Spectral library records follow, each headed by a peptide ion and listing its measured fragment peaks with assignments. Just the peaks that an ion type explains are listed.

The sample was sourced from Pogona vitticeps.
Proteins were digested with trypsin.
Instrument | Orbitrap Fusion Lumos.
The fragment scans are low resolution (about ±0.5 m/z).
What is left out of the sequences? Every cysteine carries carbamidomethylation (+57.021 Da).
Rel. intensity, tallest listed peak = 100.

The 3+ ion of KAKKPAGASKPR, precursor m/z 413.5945
-----
  m/z = 200.2 height = 10 ann = b2
  m/z = 244.2 height = 5 ann = y4++
  m/z = 272.2 height = 8 ann = y2
  m/z = 308.3 height = 7 ann = y6++
  m/z = 328.3 height = 8 ann = b3
  m/z = 368.2 height = 8 ann = b8-H2O++ or b8-NH3++
  m/z = 376.9 height = 6 ann = b8++
  m/z = 392.4 height = 22 ann = y8++
  m/z = 400.3 height = 5 ann = y3
  m/z = 456.4 height = 31 ann = y9++ or b4
  m/z = 487.3 height = 23 ann = y4
  m/z = 520.4 height = 16 ann = y10++
  m/z = 555.8 height = 36 ann = y11++
  m/z = 558.3 height = 9 ann = y5
  m/z = 615.4 height = 36 ann = y6
  m/z = 624.4 height = 6 ann = b6
  m/z = 686.4 height = 17 ann = y7
  m/z = 766.4 height = 5 ann = y8-NH3
  m/z = 783.4 height = 100 ann = y8
  m/z = 911.5 height = 6 ann = y9
-----
Confidence in the match: confident

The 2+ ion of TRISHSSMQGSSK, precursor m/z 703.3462
-----
  m/z = 378.2 height = 11 ann = y4
  m/z = 514.9 height = 12 ann = b9++
  m/z = 543.4 height = 18 ann = b10++
  m/z = 586.8 height = 15 ann = b11++
  m/z = 595.4 height = 20 ann = b5
  m/z = 637.4 height = 11 ann = y6
  m/z = 694.6 height = 100 ann = parent-H2O++
  m/z = 724.4 height = 9 ann = y7
  m/z = 811.4 height = 13 ann = y8
  m/z = 900.5 height = 18 ann = b8
  m/z = 948.4 height = 9 ann = y9
  m/z = 1028.5 height = 25 ann = b9
  m/z = 1085.5 height = 13 ann = b10
  m/z = 1148.5 height = 10 ann = y11
  m/z = 1172.5 height = 14 ann = b11
  m/z = 1259.6 height = 10 ann = b12
-----
Confidence in the match: confident

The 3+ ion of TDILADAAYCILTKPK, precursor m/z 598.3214
-----
  m/z = 217.2 height = 30 ann = b2
  m/z = 330.2 height = 18 ann = b3
  m/z = 443.2 height = 18 ann = b4
  m/z = 473.4 height = 17 ann = y4
  m/z = 512.1 height = 16 ann = y8++
  m/z = 583.0 height = 23 ann = y10++
  m/z = 586.4 height = 18 ann = y5
  m/z = 640.4 height = 30 ann = y11++
  m/z = 676.0 height = 100 ann = y12++
  m/z = 700.4 height = 43 ann = b7
  m/z = 846.7 height = 21 ann = y15++
  m/z = 859.6 height = 31 ann = y7
  m/z = 1022.6 height = 35 ann = y8
  m/z = 1093.6 height = 26 ann = y9
  m/z = 1164.7 height = 16 ann = y10
  m/z = 1279.7 height = 20 ann = y11
  m/z = 1350.7 height = 23 ann = y12
-----
Confidence in the match: confident

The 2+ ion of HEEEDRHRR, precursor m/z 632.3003
-----
  m/z = 175.1 height = 6 ann = y1
  m/z = 525.2 height = 4 ann = b4
  m/z = 623.5 height = 100 ann = parent-H2O++
  m/z = 640.3 height = 4 ann = b5
  m/z = 1071.5 height = 4 ann = b8-H2O
  m/z = 1089.5 height = 12 ann = b8
-----
Confidence in the match: probable